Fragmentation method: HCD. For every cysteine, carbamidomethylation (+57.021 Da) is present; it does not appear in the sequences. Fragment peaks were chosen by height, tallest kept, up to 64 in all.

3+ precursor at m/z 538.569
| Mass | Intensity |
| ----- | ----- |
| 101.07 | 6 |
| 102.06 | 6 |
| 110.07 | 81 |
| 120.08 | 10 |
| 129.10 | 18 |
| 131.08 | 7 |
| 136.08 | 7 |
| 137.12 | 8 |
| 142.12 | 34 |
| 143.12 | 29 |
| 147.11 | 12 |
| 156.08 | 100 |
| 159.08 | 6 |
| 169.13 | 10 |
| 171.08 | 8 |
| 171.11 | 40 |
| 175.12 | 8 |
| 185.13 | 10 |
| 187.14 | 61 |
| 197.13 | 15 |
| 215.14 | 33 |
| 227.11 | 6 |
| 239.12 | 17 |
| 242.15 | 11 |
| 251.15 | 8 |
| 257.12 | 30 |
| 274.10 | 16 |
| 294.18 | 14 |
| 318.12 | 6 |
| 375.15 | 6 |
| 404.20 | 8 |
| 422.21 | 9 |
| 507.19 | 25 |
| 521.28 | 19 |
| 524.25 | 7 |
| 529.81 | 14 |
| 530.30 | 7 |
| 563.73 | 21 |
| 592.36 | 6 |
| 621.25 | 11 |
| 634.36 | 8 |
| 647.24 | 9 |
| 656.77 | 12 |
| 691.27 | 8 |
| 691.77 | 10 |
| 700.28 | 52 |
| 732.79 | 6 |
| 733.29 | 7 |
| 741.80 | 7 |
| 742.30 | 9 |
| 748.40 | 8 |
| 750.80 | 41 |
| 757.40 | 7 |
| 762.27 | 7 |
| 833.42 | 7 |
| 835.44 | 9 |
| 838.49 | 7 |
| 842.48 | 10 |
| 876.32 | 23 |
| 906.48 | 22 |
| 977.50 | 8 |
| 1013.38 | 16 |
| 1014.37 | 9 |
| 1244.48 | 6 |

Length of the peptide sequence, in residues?
Residue count: 14.

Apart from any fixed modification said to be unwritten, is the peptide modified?
Nope.

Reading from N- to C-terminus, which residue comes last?
H (histidine).

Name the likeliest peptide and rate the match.
ITSADLHNDCTETH
Certainty: near certain

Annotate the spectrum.
102.06 is imm E | 110.07 is imm H | 131.08 is int SA-28 | 156.08 is y1 | 159.08 is int SA | 187.14 is a2 | 197.13 is b2-18 | 215.14 is b2 | 239.12 is y2-18 | 251.15 is int LH | 257.12 is y2 | 274.10 is int SAD | 375.15 is int TSAD | 507.19 is y8^2 | 563.73 is y9^2 | 621.25 is y10^2 | 656.77 is y11^2 | 691.27 is y12-18^2 | 691.77 is y12-17^2 | 700.28 is y12^2 | 741.80 is y13-18^2 | 742.30 is y13-17^2 | 750.80 is y13^2 | 762.27 is y6 | 876.32 is y7 | 1013.38 is y8

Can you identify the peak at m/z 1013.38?
The signal at m/z 1013.38 is annotated y8: the last 8 residues (HNDCTETH), charge 1+.